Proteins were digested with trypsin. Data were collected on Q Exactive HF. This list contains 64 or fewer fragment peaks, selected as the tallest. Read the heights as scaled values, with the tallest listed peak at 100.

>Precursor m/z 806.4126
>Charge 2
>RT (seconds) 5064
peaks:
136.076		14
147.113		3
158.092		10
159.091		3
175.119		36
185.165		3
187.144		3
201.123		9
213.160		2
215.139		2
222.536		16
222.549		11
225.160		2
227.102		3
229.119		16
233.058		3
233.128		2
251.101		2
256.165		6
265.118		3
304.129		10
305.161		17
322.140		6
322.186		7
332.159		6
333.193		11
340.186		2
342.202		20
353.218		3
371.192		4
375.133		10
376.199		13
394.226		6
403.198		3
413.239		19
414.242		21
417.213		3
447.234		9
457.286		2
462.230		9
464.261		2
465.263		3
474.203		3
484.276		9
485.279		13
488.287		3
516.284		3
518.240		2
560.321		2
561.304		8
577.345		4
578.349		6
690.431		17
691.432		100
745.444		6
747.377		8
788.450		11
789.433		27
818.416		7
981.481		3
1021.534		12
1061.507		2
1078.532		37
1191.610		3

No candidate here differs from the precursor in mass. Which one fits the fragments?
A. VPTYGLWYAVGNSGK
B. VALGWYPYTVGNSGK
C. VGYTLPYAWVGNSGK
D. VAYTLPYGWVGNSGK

VGYTLPYAWVGNSGK, candidate C. Matched b and y ions stand at 4 for A, 3 for B, 8 for C and 4 for D.

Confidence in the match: secure
What each peak is: 136.08: imm. Y, 147.11: y1, 159.09: imm. W, 403.20: b4-H2O, 462.23: y5, 516.28: b5-H2O, 561.30: y6, 747.38: y7, 818.42: y8, 981.48: y9, 1061.51: y10-NH3, 1078.53: y10, 1191.61: y11